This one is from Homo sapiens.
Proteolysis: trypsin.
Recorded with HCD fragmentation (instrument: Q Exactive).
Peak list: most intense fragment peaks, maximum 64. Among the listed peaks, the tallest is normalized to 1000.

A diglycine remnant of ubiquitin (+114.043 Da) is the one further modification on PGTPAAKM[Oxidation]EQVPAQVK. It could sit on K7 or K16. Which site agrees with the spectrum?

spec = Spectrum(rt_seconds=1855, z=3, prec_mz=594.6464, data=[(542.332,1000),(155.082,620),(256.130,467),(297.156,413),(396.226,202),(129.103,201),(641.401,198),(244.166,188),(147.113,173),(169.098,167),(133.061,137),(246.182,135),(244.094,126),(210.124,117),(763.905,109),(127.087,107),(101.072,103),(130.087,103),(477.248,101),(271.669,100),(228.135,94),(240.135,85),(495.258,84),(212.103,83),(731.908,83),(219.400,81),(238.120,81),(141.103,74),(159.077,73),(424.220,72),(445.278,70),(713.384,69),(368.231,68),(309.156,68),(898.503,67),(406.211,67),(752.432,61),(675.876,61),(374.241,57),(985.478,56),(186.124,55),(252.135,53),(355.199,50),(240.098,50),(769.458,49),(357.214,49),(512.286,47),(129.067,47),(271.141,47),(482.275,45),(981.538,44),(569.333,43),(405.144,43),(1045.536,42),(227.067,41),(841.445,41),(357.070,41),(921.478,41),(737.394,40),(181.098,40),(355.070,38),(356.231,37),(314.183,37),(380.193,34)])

y(1) at 147.113, y(5) at 542.332 and y(6) at 641.401 can be explained by K7 but not by K16. The modification is on K7: PGTPAAK[GG]M[Oxidation]EQVPAQVK.

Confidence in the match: secure, 99%
Fragment matches:
542.332  y(5)
155.082  b(2)
256.130  b(3)
297.156  int(PAQ)
396.226  a(5)
129.103  y(1)-18
641.401  y(6)
147.113  y(1)
169.098  int(PA)
246.182  y(2)
763.905  y(13)^2
127.087  a(2)
101.072  Imm-Q
130.087  y(1)-17
477.248  b(6)-18
271.669  y(5)^2
228.135  a(3)
240.135  int(PAA)
495.258  b(6)
731.908  y(13)-64^2
238.120  b(3)-18
141.103  int(PA-28)
159.077  int(GT)
424.220  b(5)
445.278  y(4)
898.503  y(8)
406.211  b(5)-18
752.432  y(7)-17
374.241  y(3)
769.458  y(7)
357.214  y(3)-17
482.275  int(PAAK[GG])
981.538  y(9)-64
405.144  int(M[Oxidation]EQ)
1045.536  y(9)
737.394  b(7)
356.231  y(3)-18
314.183  int(AK[GG])